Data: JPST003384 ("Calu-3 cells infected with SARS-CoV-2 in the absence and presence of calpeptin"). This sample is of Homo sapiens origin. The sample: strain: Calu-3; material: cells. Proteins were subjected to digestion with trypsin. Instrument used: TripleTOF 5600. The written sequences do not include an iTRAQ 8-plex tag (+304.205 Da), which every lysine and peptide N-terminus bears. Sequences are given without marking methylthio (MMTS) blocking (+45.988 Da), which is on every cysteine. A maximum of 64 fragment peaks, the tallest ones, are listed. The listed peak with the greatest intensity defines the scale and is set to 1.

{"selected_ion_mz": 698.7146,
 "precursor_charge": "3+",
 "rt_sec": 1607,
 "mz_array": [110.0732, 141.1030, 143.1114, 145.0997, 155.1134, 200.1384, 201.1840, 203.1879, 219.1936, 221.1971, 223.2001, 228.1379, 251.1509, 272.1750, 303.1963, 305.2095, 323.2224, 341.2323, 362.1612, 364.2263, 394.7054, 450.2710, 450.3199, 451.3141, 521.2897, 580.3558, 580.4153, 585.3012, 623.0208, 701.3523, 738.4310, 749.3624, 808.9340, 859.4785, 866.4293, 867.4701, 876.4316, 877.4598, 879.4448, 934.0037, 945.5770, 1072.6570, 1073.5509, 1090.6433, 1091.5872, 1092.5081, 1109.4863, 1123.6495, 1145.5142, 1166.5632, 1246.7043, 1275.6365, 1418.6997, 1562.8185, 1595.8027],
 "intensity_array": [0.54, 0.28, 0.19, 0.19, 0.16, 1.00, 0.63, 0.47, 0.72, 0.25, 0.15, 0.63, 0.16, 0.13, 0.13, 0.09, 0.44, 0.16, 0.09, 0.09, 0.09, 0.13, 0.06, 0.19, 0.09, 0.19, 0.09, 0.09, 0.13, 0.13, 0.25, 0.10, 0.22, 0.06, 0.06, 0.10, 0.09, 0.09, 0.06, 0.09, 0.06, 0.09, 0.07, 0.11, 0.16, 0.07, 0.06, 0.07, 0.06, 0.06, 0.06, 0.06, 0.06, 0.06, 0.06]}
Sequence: NIIHGSDSVESAEK
Confidence: 0.90
Share of listed intensity explained: 14%
Cleavages seen: 6 of 13
Protein: Nucleoside diphosphate kinase A (NME1, P15531)
Species: Homo sapiens
Residues the ladder does not order: N1-I2, I3-D7, S8-V9, S11-A12
Assigned peaks:
  110.0732 imm. H
  451.3141 y1
  521.2897 b7(2+)
  580.3558 y2
  738.4310 y4
  867.4701 y5
  1562.8185 y12